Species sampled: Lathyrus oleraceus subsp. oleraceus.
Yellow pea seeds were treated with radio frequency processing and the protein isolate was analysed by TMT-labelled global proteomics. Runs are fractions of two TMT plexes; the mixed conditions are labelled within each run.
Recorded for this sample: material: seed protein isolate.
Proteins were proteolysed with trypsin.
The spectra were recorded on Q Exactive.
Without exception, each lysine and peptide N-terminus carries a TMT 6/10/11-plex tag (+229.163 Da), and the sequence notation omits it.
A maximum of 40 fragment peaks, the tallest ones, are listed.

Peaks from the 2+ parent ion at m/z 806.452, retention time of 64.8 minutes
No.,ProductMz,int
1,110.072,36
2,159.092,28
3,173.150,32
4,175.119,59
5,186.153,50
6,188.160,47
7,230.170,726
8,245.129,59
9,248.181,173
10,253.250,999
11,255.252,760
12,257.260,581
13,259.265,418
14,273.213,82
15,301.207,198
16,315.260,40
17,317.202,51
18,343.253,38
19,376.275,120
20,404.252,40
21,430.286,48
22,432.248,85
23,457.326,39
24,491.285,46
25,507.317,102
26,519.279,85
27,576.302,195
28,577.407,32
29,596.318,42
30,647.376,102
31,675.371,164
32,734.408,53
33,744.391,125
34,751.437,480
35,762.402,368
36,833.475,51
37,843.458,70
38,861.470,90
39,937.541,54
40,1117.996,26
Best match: AMSGVSVPFMK (firm)
Modified residues: only the fixed ones
Elemental formula: C67[13C]8H124N14[15N]2O18S2
Monoisotopic mass: 1610.8930 Da
Backbone bonds with an ion: 9 of 10
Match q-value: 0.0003
Source protein: Caffeic acid 3-O-methyltransferase (KIW84_010055, A0A9D4YJV1)
Species: Pisum sativum
Precursor neutral mass: 1610.889 Da
Order not shown by the fragments: P8-F9
Interpreted peaks: tag ion 230.17; y4 751.44; b6 762.40; b1 301.21; b4 576.30; b5 675.37; b6-H2O 744.39; y1 376.28; y2 507.32; a5 647.38; b7 861.47; b3 519.28; b2 432.25; a1 273.21; b7-H2O 843.46; y6 937.54; y4-NH3 734.41; y5-NH3 833.48; a3 491.29; a2 404.25